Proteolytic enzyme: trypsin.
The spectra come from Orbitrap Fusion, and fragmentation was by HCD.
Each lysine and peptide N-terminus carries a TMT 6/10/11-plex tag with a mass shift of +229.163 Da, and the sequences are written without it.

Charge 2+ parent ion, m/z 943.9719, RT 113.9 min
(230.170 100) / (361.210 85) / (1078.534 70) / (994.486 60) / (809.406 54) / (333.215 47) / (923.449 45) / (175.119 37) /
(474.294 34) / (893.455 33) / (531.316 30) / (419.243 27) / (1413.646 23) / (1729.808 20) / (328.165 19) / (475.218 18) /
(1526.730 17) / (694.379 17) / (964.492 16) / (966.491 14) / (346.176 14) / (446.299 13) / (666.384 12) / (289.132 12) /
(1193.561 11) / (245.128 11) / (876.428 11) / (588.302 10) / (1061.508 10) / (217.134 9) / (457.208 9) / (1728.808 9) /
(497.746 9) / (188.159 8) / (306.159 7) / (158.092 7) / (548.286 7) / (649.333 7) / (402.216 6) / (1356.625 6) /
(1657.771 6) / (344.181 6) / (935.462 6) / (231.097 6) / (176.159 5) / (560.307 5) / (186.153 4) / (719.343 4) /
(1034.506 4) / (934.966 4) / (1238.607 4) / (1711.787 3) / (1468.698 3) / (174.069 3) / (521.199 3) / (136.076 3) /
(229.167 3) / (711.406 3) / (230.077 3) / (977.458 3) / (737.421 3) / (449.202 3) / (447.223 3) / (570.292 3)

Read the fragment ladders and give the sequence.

The precursor ion (m/z 943.9719, charge 2+) has a neutral mass of 1885.929 Da.

y series, C-terminal residue first, counted from water plus a proton (19.018):
y1 175.119: +156.101 = R
y2 306.159: +131.040 = M
y3 419.243: +113.084 = L/I
y4 548.286: +129.043 = E
y5 649.333: +101.047 = T
y7 893.455: +244.122 = a gap that fits F + P, or L/I + M (order open)
y8 964.492: +71.037 = A
y9 1078.534: +114.042 = N
y10 1193.561: +115.027 = D
y11 1356.625: +163.064 = Y
y12 1413.646: +57.021 = G
y13 1526.730: +113.084 = L/I
MH+ - last y ion: 360.21 = M with the terminal +229.16

b series, read from the N-terminus, starting from a proton (1.007):
b1 361.210: +360.203 = M with the terminal +229.16
b2 474.294: +113.084 = L/I
b3 531.316: +57.022 = G
b4 694.379: +163.063 = Y
b5 809.406: +115.027 = D
b6 923.449: +114.043 = N
b7 994.486: +71.037 = A
b9 1238.607: +244.121 = a gap that fits F + P, or L/I + M (order open)
b11 1468.698: +230.091 = a gap that fits E + T, or M + V (order open)
From the last b ion up to MH+ less water: 400.23 = a gap, not read here

These steps get as far as MLGYDNA<gap 244.121>TELMR, leaving the gaps open. L = Leu or Ile.

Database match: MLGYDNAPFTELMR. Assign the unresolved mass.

Gap 244.121 -> PF (244.121)
The whole peptide comes to 1885.927 Da, against 1885.929 measured.

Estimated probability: 0.99
Annotated peaks:
mz,ion
230.170,intact tag
361.210,b1+
1078.534,y9+
994.486,b7+
809.406,b5+
333.215,a1+
923.449,b6+
175.119,y1+
474.294,b2+
893.455,y7+
531.316,b3+
419.243,y3+
1413.646,y12+
328.165,internal PFT-H2O
475.218,internal PFTE
1526.730,y13+
694.379,b4+
964.492,y8+
966.491,a7+
346.176,internal PFT
446.299,a2+
666.384,a4+
289.132,y2-NH3+
1193.561,y10+
245.128,internal PF
876.428,y7-NH3+
588.302,internal PFTEL
1061.508,y9-NH3+
217.134,internal PF-CO
306.159,y2+
158.092,y1-NH3+
548.286,y4+
649.333,y5+
402.216,y3-NH3+
1356.625,y11+
344.181,internal TEL
935.462,parent-NH3++
231.097,internal TE
719.343,internal PFTELM
934.966,parent-H2O++
1238.607,b9+
1468.698,b11+
136.076,imm(Y)
230.077,internal DN
977.458,b7-NH3+
449.202,internal LGYD